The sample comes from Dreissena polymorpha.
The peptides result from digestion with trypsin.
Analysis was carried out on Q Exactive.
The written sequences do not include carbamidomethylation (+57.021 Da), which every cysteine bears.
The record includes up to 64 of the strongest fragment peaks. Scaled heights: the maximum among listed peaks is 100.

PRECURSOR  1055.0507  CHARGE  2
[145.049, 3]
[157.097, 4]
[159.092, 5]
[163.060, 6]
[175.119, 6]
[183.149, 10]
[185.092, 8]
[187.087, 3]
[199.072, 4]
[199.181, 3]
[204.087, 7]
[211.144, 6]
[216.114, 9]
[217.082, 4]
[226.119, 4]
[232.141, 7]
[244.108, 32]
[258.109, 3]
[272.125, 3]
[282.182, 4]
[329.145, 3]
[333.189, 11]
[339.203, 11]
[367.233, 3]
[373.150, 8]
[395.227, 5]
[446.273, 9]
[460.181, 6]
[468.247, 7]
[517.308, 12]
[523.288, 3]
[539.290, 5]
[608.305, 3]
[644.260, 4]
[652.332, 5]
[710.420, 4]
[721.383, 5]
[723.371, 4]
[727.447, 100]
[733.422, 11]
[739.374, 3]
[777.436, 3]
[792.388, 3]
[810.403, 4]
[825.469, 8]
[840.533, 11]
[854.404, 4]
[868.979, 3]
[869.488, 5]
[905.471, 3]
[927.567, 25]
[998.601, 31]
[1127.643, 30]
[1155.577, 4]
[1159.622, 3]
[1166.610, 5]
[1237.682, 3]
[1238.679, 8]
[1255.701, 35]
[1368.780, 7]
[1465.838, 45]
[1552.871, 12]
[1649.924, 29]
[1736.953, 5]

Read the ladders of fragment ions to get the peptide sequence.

Neutral precursor mass: 2108.087 Da, from m/z 1055.0507 at charge 2+.

Start at 19.018 (water plus a proton) and follow the y series from the C-terminus:
y1 175.119: +156.101 = R
y2 232.141: +57.022 = G
y3 333.189: +101.048 = T
y4 446.273: +113.084 = L/I
y5 517.308: +71.035 = A
y7 727.447: +210.139 = a mass that would fit L/I + P
y8 840.533: +113.086 = L/I
y9 927.567: +87.034 = S
y10 998.601: +71.034 = A
y11 1127.643: +129.042 = E
y12 1255.701: +128.058 = Q
y13 1368.780: +113.079 = L/I
y14 1465.838: +97.058 = P
y15 1552.871: +87.033 = S
y16 1649.924: +97.053 = P
y17 1736.953: +87.029 = S
Between the last y ion and the whole peptide (MH+): 372.14 = tentatively W + W

b ions read from the N-terminal end; the starting point is a proton (1.007):
b2 244.108: +243.101 = a mass that would fit D + Q, or E + N, or G + W
b3 373.150: +129.042 = E
b4 460.181: +87.031 = S
b ion 854.404: +394.223 = an unread stretch

What the steps support is [243.101]ESPSPLQEASL[210.139]ALTGR; they leave the rest open. L is written for L/I.

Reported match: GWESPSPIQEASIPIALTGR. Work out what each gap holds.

GW accounts for the 243.101 gap (calc. 243.101).
PI accounts for the 210.139 gap (calc. 210.137).
Its calculated mass is 2108.090 Da, and the precursor gives 2108.087.

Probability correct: 99%
Interpreted peaks: 157.097 [int SP-CO]; 159.092 [Imm-W]; 175.119 [y1+]; 183.149 [int PI-CO]; 185.092 [int SP]; 199.072 [int ES-H2O]; 211.144 [int PI]; 216.114 [a2+]; 217.082 [int ES]; 232.141 [y2+]; 244.108 [b2+]; 258.109 [int QE]; 272.125 [int SPS]; 282.182 [int PIA]; 329.145 [int QEA]; 333.189 [y3+]; 339.203 [int PIQ]; 373.150 [b3+]; 395.227 [int PSPI]; 446.273 [y4+]; 460.181 [b4+]; 468.247 [int PIQE]; 517.308 [y5+]; 523.288 [int PSPIQ]; 652.332 [int PSPIQE]; 710.420 [y7-NH3+]; 727.447 [y7+]; 733.422 [y14++]; 825.469 [y16++]; 840.533 [y8+]; 854.404 [b8+]; 868.979 [y17++]; 869.488 [y17++ isotope]; 927.567 [y9+]; 998.601 [y10+]; 1127.643 [y11+]; 1237.682 [y12-H2O+]; 1238.679 [y12-NH3+]; 1255.701 [y12+]; 1368.780 [y13+]; 1465.838 [y14+]; 1552.871 [y15+]; 1649.924 [y16+]; 1736.953 [y17+]